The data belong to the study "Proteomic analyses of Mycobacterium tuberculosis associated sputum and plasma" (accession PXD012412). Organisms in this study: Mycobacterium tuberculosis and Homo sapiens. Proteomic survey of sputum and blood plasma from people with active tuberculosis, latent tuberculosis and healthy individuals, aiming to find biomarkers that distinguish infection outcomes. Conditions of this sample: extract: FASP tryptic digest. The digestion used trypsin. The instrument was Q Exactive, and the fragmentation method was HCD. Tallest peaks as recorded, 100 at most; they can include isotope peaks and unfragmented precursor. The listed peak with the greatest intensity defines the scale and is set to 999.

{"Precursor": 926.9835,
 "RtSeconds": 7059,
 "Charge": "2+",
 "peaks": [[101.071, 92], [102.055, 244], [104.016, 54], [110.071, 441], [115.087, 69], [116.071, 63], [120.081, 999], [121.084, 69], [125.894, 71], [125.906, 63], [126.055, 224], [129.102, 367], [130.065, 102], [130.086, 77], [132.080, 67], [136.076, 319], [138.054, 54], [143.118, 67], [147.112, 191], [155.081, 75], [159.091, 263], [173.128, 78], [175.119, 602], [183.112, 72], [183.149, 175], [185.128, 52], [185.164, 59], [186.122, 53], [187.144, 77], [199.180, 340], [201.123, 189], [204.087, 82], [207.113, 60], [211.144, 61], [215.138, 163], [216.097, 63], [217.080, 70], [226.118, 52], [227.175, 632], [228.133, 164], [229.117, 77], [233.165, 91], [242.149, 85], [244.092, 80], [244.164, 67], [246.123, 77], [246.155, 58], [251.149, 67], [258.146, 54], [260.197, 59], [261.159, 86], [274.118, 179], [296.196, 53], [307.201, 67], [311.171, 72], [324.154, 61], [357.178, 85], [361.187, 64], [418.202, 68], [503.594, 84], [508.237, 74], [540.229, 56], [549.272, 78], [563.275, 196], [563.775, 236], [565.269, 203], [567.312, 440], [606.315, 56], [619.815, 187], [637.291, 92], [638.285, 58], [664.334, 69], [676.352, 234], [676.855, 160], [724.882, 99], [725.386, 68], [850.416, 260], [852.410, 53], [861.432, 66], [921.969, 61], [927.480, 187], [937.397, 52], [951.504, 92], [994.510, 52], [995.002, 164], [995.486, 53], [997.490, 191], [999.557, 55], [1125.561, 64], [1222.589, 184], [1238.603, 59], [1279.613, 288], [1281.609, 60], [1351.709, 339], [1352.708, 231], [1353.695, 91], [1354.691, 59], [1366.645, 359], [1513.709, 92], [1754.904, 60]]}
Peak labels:
| m/z | ion |
|---|---|
| 175.12 | y1 |
| 418.20 | y3 |
| 565.27 | y4 |
| 664.33 | y5 |
| 850.42 | y6 |
| 997.49 | y7 |
| 1125.56 | y8 |
| 563.28 | y8^2+ |
| 1222.59 | y9 |
| 1279.61 | y10 |
| 1366.65 | y11 |
| 1513.71 | y12 |
| 227.18 | b2 |
| 861.43 | y14-18^2+ |
| 199.18 | a2 |
| 101.07 | imm(Q) |
| 120.08 | imm(F) |
| 159.09 | imm(W) |
| 121.08 | imm(F) M+1 |
| 563.78 | y8^2+ M+1 |
Proposed peptides: {"ILLFSGPQFWVFQDR": "99%"}
Mods: none
Calculated mass: 1851.9672 Da
Share of listed intensity explained: 38%
Cleavages seen: 12 of 14
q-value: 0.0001
Source protein: Matrix metalloproteinase-25 (MMP25, Q9NPA2)
Residues: 382-396
Taxon: Homo sapiens
Stretches of unproven order: Q13-D14